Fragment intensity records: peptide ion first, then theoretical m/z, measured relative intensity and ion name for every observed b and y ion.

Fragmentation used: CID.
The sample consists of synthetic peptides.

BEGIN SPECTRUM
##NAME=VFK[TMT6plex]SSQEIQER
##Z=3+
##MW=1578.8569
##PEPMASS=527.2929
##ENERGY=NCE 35
| m/z | int | assignment |
| --- | --- | --- |
| 667.367 | 1000 | y9^2 |
| 674.347 | 585 | y5 |
| 802.405 | 547 | y6 |
| 545.304 | 415 | y4 |
| 432.220 | 358 | y3 |
| 604.402 | 264 | b3 |
| 302.705 | 226 | b3^2 |
| 445.222 | 170 | y7^2 |
| 703.380 | 170 | b10^2 |
| 401.706 | 151 | y6^2 |
| 740.901 | 151 | y10^2 |
| 453.766 | 132 | b6^2 |
| 574.829 | 132 | b8^2 |
| 175.119 | 113 | y1 |
| 247.144 | 113 | b2 |
| 304.162 | 113 | y2 |
| 488.738 | 113 | y8^2 |
| 778.466 | 113 | b5 |
| 889.437 | 113 | y7 |
| 346.221 | 94 | b4^2 |
| 691.434 | 94 | b4 |
| 337.677 | 76 | y5^2 |
| 389.737 | 76 | b5^2 |
| 638.859 | 76 | b9^2 |
| 976.469 | 76 | y8 |
| 273.156 | 38 | y4^2 |
| 216.614 | 19 | y3^2 |
END SPECTRUM

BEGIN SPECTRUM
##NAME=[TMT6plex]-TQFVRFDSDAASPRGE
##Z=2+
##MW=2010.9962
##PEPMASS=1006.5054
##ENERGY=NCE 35
| m/z | int | assignment |
| --- | --- | --- |
| 687.342 | 1000 | y7 |
| 1325.669 | 870 | b9 |
| 1123.610 | 740 | b7 |
| 889.401 | 710 | y9 |
| 904.468 | 180 | b14^2 |
| 932.979 | 160 | b15^2 |
| 841.400 | 80 | y15^2 |
| 777.891 | 70 | b12^2 |
| 861.514 | 70 | b5 |
| 1151.496 | 70 | y11 |
| 458.236 | 60 | y4 |
| 705.413 | 60 | b4 |
| 802.369 | 60 | y8 |
| 576.252 | 50 | y11^2 |
| 1307.597 | 50 | y12 |
| 606.345 | 40 | b3 |
| 616.305 | 40 | y6 |
| 663.338 | 40 | b9^2 |
| 1210.642 | 40 | b8 |
| 1554.775 | 40 | b12 |
| 459.276 | 30 | b2 |
| 545.268 | 30 | y5 |
| 654.302 | 30 | y12^2 |
| 698.857 | 30 | b10^2 |
| 826.418 | 30 | b13^2 |
| 1396.706 | 20 | b10 |
| 1467.743 | 20 | b11 |
| 734.375 | 10 | b11^2 |
END SPECTRUM

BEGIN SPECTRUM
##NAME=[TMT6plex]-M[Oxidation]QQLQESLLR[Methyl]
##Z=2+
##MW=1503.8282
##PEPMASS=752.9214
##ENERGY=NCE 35
| m/z | int | assignment |
| --- | --- | --- |
| 502.335 | 1000 | y4 |
| 1003.508 | 480 | b6 |
| 1316.708 | 480 | b9 |
| 1128.637 | 410 | y9 |
| 872.520 | 360 | y7 |
| 505.264 | 300 | b2 |
| 633.323 | 250 | b3 |
| 377.206 | 230 | b1 |
| 1000.579 | 230 | y8 |
| 631.377 | 210 | y5 |
| 1203.624 | 210 | b8 |
| 874.465 | 190 | b5 |
| 759.436 | 140 | y6 |
| 746.407 | 120 | b4 |
| 1090.540 | 100 | b7 |
| 415.303 | 70 | y3 |
| 302.219 | 40 | y2 |
| 316.192 | 20 | y5^2 |
| 564.822 | 20 | y9^2 |
END SPECTRUM

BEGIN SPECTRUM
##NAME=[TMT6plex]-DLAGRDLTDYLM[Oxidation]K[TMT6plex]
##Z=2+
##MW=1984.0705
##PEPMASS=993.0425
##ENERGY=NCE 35
| m/z | int | assignment |
| --- | --- | --- |
| 1186.627 | 1000 | b9 |
| 820.948 | 460 | y12^2 |
| 799.459 | 450 | y4 |
| 857.468 | 210 | b6 |
| 1128.617 | 120 | y7 |
| 914.485 | 110 | y5 |
| 376.276 | 90 | y1 |
| 970.552 | 90 | b7 |
| 1462.774 | 80 | b11 |
| 742.441 | 70 | b5 |
| 700.376 | 50 | y9^2 |
| 1243.644 | 40 | y8 |
| 1349.690 | 40 | b10 |
| 345.197 | 30 | b1 |
| 731.891 | 30 | b11^2 |
| 805.408 | 30 | b12^2 |
| 1071.600 | 30 | b8 |
| 1609.809 | 30 | b12 |
| 458.281 | 20 | b2 |
| 523.311 | 20 | y2 |
| 529.318 | 20 | b3 |
| 586.340 | 20 | b4 |
| 593.817 | 20 | b9^2 |
| 636.395 | 20 | y3 |
| 764.406 | 20 | y11^2 |
| 1015.533 | 20 | y6 |
| 675.349 | 10 | b10^2 |
| 728.887 | 10 | y10^2 |
| 1456.767 | 10 | y10 |
| 1527.804 | 10 | y11 |
| 1640.888 | 10 | y12 |
END SPECTRUM

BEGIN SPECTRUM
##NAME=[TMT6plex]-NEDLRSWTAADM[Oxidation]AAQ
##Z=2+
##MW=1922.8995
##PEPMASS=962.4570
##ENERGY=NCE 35
| m/z | int | assignment |
| --- | --- | --- |
| 744.868 | 1000 | b11^2 |
| 588.283 | 500 | b3 |
| 889.422 | 341 | b14^2 |
| 857.468 | 250 | b5 |
| 1336.631 | 227 | y12 |
| 818.385 | 114 | b12^2 |
| 853.904 | 114 | b13^2 |
| 944.500 | 68 | b6 |
| 473.256 | 45 | b2 |
| 616.317 | 45 | b8^2 |
| 687.354 | 45 | b10^2 |
| 1488.728 | 45 | b11 |
| 651.836 | 23 | b9^2 |
| 1130.579 | 23 | b7 |
| 1302.664 | 23 | b9 |
| 1373.701 | 23 | b10 |
END SPECTRUM

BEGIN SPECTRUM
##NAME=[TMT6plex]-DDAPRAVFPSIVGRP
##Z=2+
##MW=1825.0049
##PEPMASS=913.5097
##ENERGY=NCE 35
| m/z | int | assignment |
| --- | --- | --- |
| 683.901 | 1000 | y13^2 |
| 741.415 | 590 | y14^2 |
| 855.978 | 330 | b14^2 |
| 460.224 | 110 | b2 |
| 1042.604 | 70 | y10 |
| 648.383 | 60 | y12^2 |
| 725.430 | 50 | y7 |
| 749.417 | 50 | b12^2 |
| 872.499 | 40 | y8 |
| 345.197 | 30 | b1 |
| 531.261 | 30 | b3 |
| 971.567 | 30 | y9 |
| 1366.795 | 30 | y13 |
| 477.764 | 20 | b7^2 |
| 628.378 | 20 | y6 |
| 699.883 | 20 | b11^2 |
| 777.927 | 20 | b13^2 |
| 784.415 | 20 | b5 |
| 1101.589 | 20 | b8 |
| 599.856 | 10 | y11^2 |
| 643.341 | 10 | b10^2 |
| 954.521 | 10 | b7 |
| 1481.822 | 10 | y14 |
| 1554.848 | 10 | b13 |
END SPECTRUM

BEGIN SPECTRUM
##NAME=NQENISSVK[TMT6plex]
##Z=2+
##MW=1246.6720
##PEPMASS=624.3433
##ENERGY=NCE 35
| m/z | int | assignment |
| --- | --- | --- |
| 649.408 | 1000 | y4 |
| 376.276 | 920 | y1 |
| 599.278 | 650 | b5 |
| 562.376 | 330 | y3 |
| 475.344 | 290 | y2 |
| 872.411 | 220 | b8 |
| 876.535 | 200 | y6 |
| 1005.578 | 170 | y7 |
| 762.492 | 160 | y5 |
| 486.194 | 140 | b4 |
| 243.109 | 110 | b2 |
| 372.151 | 100 | b3 |
| 773.342 | 100 | b7 |
| 686.310 | 90 | b6 |
| 567.322 | 80 | y8^2 |
| 503.293 | 50 | y7^2 |
| 381.750 | 20 | y5^2 |
| 438.771 | 10 | y6^2 |
END SPECTRUM

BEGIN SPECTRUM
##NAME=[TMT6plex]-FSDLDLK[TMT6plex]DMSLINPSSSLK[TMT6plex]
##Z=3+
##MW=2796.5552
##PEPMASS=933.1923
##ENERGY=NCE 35
| m/z | int | assignment |
| --- | --- | --- |
| 976.034 | 1000 | b13^2 |
| 847.509 | 610 | y6 |
| 996.084 | 530 | y14^2 |
| 862.471 | 510 | b11^2 |
| 696.892 | 450 | b8^2 |
| 919.013 | 410 | b12^2 |
| 807.409 | 400 | b5 |
| 961.552 | 350 | y7 |
| 579.298 | 240 | b3 |
| 805.929 | 240 | b10^2 |
| 1074.636 | 150 | y8 |
| 1405.792 | 150 | y11 |
| 1211.169 | 120 | y18^2 |
| 762.413 | 110 | b9^2 |
| 920.493 | 110 | b6 |
| 1110.140 | 110 | y16^2 |
| 376.276 | 90 | y1 |
| 576.392 | 70 | y3 |
| 663.424 | 70 | y4 |
| 750.456 | 60 | y5 |
| 1111.593 | 60 | b16^2 |
| 1274.752 | 60 | y10 |
| 639.379 | 50 | b7^2 |
| 1187.720 | 50 | y9 |
| 489.360 | 40 | y2 |
| 377.239 | 30 | b1 |
| 692.382 | 30 | b4 |
| 1024.561 | 30 | b14^2 |
| 1068.077 | 30 | b15^2 |
| 1167.653 | 30 | y17^2 |
| 424.258 | 20 | y6^2 |
| 464.271 | 20 | b2 |
| 1392.777 | 20 | b8 |
| 1520.819 | 20 | y12 |
| 1837.018 | 20 | b12 |
| 481.279 | 10 | y7^2 |
| 637.880 | 10 | y10^2 |
| 1053.598 | 10 | y15^2 |
| 1951.061 | 10 | b13 |
END SPECTRUM

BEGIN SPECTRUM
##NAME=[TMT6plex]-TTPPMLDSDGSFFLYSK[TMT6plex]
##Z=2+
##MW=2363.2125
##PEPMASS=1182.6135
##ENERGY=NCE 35
| m/z | int | assignment |
| --- | --- | --- |
| 966.984 | 1000 | y15^2 |
| 985.523 | 640 | b7 |
| 1379.704 | 610 | y10 |
| 626.371 | 270 | y3 |
| 1932.961 | 260 | y15 |
| 432.266 | 220 | b2 |
| 739.455 | 200 | y4 |
| 463.308 | 170 | y2 |
| 886.524 | 170 | y5 |
| 1017.508 | 130 | y16^2 |
| 870.496 | 110 | b6 |
| 1033.592 | 110 | y6 |
| 1494.731 | 100 | y11 |
| 1625.772 | 100 | b13 |
| 757.412 | 90 | b5 |
| 1901.919 | 90 | b15 |
| 376.276 | 80 | y1 |
| 1292.672 | 80 | y9 |
| 1607.815 | 80 | y12 |
| 1738.856 | 70 | y13 |
| 1835.909 | 70 | y14 |
| 1187.582 | 60 | b9 |
| 1331.635 | 60 | b11 |
| 589.326 | 50 | y8^2 |
| 804.411 | 40 | y12^2 |
| 1072.555 | 40 | b8 |
| 1120.624 | 40 | y7 |
| 1244.603 | 40 | b10 |
| 1988.951 | 40 | b16 |
| 331.218 | 30 | b1 |
| 1177.646 | 30 | y8 |
| 1478.703 | 30 | b12 |
END SPECTRUM

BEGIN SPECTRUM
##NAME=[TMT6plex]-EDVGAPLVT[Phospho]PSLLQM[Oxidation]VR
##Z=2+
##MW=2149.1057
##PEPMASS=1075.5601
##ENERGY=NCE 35
| m/z | int | assignment |
| --- | --- | --- |
| 959.534 | 1000 | y8 |
| 701.367 | 480 | b5 |
| 474.240 | 280 | b2 |
| 1010.572 | 240 | b8 |
| 573.308 | 180 | b3 |
| 896.457 | 150 | y16^2 |
| 1449.754 | 150 | y12 |
| 630.330 | 140 | b4 |
| 911.504 | 130 | b7 |
| 662.365 | 60 | y5 |
| 1352.701 | 60 | y11 |
| 1577.812 | 60 | y14 |
| 359.213 | 50 | b1 |
| 1140.548 | 50 | y9 |
| 1676.880 | 50 | y15 |
| 775.449 | 40 | y6 |
| 1288.639 | 40 | b10 |
| 549.281 | 30 | y4 |
| 798.419 | 30 | b6 |
| 1239.617 | 30 | y10 |
| 620.312 | 20 | y10^2 |
| 862.482 | 20 | y7 |
| 1488.755 | 20 | b12 |
| 1520.791 | 20 | y13 |
| 1601.839 | 20 | b13 |
| 1976.001 | 20 | b16 |
| 570.778 | 10 | y9^2 |
| 789.410 | 10 | y14^2 |
| 1191.586 | 10 | b9 |
| 1729.897 | 10 | b14 |
| 1791.907 | 10 | y16 |
END SPECTRUM

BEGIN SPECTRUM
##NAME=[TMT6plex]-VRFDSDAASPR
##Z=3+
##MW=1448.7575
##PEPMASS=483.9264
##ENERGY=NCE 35
| m/z | int | assignment |
| --- | --- | --- |
| 374.221 | 1000 | b4^2 |
| 501.278 | 600 | y5 |
| 475.251 | 480 | b6^2 |
| 703.337 | 430 | y7 |
| 589.804 | 180 | b9^2 |
| 546.288 | 130 | b8^2 |
| 430.241 | 120 | y4 |
| 510.769 | 90 | b7^2 |
| 616.305 | 90 | y6 |
| 359.204 | 80 | y3 |
| 243.174 | 70 | b2^2 |
| 638.330 | 70 | b10^2 |
| 417.737 | 50 | b5^2 |
| 175.119 | 30 | y1 |
| 272.172 | 30 | y2 |
| 409.686 | 30 | y8^2 |
| 329.239 | 20 | b1 |
| 818.364 | 20 | y8 |
| 965.432 | 10 | y9 |
END SPECTRUM